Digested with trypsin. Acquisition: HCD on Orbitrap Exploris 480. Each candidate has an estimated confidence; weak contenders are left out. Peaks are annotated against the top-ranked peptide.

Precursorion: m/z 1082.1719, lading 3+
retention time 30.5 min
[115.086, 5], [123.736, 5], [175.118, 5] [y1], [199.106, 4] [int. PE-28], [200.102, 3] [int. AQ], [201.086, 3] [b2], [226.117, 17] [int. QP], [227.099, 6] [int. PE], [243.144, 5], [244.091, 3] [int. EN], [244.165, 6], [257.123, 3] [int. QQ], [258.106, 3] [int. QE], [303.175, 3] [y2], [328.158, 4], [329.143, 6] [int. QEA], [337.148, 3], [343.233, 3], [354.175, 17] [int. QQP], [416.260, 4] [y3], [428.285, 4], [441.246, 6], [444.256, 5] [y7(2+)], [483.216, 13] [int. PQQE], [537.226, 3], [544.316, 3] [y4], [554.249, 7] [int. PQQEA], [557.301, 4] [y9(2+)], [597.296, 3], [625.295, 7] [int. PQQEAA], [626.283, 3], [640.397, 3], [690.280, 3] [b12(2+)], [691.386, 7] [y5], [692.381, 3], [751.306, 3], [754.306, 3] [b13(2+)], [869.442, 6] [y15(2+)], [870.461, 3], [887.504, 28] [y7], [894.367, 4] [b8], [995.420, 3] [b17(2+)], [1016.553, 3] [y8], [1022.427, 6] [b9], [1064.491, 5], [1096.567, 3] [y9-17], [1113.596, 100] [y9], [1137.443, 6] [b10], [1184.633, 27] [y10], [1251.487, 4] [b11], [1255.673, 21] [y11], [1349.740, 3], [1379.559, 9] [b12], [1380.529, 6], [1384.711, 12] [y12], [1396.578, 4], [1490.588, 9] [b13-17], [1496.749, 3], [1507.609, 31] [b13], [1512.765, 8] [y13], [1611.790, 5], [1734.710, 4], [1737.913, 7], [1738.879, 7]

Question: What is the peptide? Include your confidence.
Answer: AENENAQHQDNQQPQQEAAPEPVFQLQR
Match probability: 0.99

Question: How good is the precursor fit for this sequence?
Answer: The calculated m/z equals 1082.1716; accordingly, the error equals +0.3 ppm.

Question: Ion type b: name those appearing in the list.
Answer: b2, b8, b9, b10, b11, b12, b13 and b17.

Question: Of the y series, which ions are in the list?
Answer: y1, y2, y3, y4, y5, y7, y8, y9, y10, y11, y12, y13 and y15.